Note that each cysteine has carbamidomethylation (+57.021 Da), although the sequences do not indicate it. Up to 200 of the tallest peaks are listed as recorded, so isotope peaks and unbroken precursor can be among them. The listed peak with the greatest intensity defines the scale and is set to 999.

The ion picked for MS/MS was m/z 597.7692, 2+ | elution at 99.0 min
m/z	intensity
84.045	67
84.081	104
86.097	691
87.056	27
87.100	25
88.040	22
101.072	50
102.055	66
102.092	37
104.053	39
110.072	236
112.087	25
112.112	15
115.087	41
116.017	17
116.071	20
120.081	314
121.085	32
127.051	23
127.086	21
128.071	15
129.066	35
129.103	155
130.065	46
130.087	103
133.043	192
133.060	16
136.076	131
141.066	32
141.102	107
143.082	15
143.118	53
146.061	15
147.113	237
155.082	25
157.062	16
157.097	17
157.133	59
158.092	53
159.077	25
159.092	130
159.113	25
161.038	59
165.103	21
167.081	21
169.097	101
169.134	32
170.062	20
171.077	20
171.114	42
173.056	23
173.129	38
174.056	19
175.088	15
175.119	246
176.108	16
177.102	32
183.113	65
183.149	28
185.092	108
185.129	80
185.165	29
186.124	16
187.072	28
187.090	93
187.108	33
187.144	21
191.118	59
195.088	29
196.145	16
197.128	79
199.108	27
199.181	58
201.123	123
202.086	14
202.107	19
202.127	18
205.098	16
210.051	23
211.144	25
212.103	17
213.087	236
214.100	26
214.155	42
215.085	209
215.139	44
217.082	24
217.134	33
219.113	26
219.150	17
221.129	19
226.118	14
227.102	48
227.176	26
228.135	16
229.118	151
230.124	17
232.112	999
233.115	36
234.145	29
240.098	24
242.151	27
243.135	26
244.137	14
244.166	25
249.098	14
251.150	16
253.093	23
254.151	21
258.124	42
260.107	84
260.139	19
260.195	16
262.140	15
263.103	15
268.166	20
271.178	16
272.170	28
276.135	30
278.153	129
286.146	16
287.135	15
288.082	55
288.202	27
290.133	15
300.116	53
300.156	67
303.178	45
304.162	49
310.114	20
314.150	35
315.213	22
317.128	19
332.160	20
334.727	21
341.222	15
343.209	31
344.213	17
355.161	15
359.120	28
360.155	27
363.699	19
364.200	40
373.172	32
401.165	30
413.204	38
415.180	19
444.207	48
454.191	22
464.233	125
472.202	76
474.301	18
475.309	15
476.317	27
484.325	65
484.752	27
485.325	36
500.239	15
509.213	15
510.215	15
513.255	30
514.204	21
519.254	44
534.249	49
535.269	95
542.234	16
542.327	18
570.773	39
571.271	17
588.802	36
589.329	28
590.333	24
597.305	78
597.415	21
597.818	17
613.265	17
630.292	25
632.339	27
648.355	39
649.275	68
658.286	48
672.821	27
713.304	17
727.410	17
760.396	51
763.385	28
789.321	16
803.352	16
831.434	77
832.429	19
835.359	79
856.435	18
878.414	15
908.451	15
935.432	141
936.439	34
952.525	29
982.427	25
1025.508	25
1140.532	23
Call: CVGDDIAWMK 99%
Formula: C51H79N13O16S2
Calculated mass: 1193.5209 Da
Precursor mass error: +2.5 ppm
Share of listed intensity explained: 35%
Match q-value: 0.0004
Precursor neutral mass: 1193.524 Da
Stretches of unproven order: C1-V2
Fragment ions:
  84.081 K-NH3 immonium
  86.097 L/I immonium
  87.100 L/I immonium isotope
  88.040 D immonium
  104.053 M immonium
  129.103 y1-H2O
  130.087 y1-NH3
  133.043 a1
  147.113 y1
  159.092 W immonium
  232.112 a2
  233.115 a2 isotope
  260.107 b2
  278.153 y2
  288.082 GDD internal
  300.156 DIA internal
  317.128 b3
  401.165 GDDI internal
  415.180 DDIA internal
  464.233 y3
  535.269 y4
  648.355 y5
  763.385 y6
  878.414 y7
  935.432 y8
  936.439 y8 isotope

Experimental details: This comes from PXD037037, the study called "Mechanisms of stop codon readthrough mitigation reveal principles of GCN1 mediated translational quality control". The study's record names Caenorhabditis elegans and Homo sapiens. Peptides were produced with trypsin as the protease. How were the spectra acquired? On Q Exactive HF, using HCD.